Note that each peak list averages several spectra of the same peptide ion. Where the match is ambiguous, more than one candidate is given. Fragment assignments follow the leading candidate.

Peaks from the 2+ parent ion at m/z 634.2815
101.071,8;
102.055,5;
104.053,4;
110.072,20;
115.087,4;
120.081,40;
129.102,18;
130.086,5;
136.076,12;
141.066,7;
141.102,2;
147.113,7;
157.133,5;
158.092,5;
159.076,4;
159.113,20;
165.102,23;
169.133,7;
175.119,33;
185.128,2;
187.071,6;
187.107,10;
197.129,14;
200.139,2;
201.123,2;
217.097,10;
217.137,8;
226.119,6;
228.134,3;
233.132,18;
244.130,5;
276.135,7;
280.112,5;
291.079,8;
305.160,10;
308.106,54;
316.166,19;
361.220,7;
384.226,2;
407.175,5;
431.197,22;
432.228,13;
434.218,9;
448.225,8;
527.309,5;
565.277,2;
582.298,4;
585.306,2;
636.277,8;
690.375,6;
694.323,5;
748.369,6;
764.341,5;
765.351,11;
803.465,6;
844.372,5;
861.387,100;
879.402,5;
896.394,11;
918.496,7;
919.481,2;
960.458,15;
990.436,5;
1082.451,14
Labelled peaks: y1 (175.119), y3 (434.218), y5 (636.277), y6 (764.341), y7 (861.387), y7++ (431.197), y8 (960.458), b2 (308.106), b3 (407.175), y1-NH3 (158.092), a2 (280.112), VP-CO internal (169.133), VP internal (197.129), PQ internal (226.119), Q immonium (101.071), F immonium (120.081)
Best hit: FC[Carbamidomethyl]VPQSDC[Carbamidomethyl]VR
Est. probability: 99%
Other contenders: none found
Theoretical neutral mass: 1266.5485 Da
Explained intensity: 47%
Bond coverage: 6 of 9
Order taken from the database: F1-C2, S6-D7, C8-V9

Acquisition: Source organism: Escherichia coli. Fragmentation technique: HCD.